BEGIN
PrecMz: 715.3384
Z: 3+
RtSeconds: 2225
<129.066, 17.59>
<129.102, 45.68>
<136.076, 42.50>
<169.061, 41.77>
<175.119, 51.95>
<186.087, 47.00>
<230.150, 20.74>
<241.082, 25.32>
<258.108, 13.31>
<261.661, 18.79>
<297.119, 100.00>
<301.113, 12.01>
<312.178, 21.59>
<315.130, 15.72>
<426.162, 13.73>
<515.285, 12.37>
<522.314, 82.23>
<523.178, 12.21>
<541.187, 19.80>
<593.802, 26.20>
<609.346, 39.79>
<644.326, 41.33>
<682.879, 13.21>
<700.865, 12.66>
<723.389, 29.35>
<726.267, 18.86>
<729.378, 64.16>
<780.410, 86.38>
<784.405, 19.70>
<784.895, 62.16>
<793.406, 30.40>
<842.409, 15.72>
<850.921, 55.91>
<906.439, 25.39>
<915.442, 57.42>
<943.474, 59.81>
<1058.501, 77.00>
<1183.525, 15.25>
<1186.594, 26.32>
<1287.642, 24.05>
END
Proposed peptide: EGQEDQGLTKDYGNSPLHR (99%)
Calculated monoisotopic mass: 2142.9930 Da
Matched intensity: 91%
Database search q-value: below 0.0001
Protein match: Polypyrimidine tract-binding protein 1 (PTBP1, P26599)
Observed mass: 2142.993 Da
Stretches of unproven order: E1-Q3, P16-L17
Matched peaks:
m/z 175.119: y1
m/z 312.178: y2
m/z 522.314: y4
m/z 261.661: y4 2+
m/z 609.346: y5
m/z 723.389: y6
m/z 780.410: y7
m/z 943.474: y8
m/z 1058.501: y9
m/z 1186.594: y10
m/z 593.802: y10 2+
m/z 1287.642: y11
m/z 644.326: y11 2+
m/z 700.865: y12 2+
m/z 729.378: y13 2+
m/z 793.406: y14 2+
m/z 850.921: y15 2+
m/z 915.442: y16 2+
m/z 315.130: b3
m/z 784.405: y14-H2O 2+
m/z 784.895: y14-NH3 2+
m/z 842.409: y15-NH3 2+
m/z 906.439: y16-H2O 2+
m/z 169.061: b2-H2O
m/z 297.119: b3-H2O
m/z 426.162: b4-H2O
m/z 541.187: b5-H2O
m/z 726.267: b7-H2O
m/z 1183.525: b11-H2O
m/z 186.087: GQ internal
m/z 230.150: TK internal
m/z 258.108: QE internal
m/z 301.113: DQG internal
m/z 136.076: Y immonium

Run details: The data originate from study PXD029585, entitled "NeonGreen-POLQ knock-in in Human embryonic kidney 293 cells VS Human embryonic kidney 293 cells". The sample under study is from Homo sapiens. The proteins underwent trypsin digestion. For these measurements the instrument was Orbitrap Exploris 480 and fragmentation was done by HCD.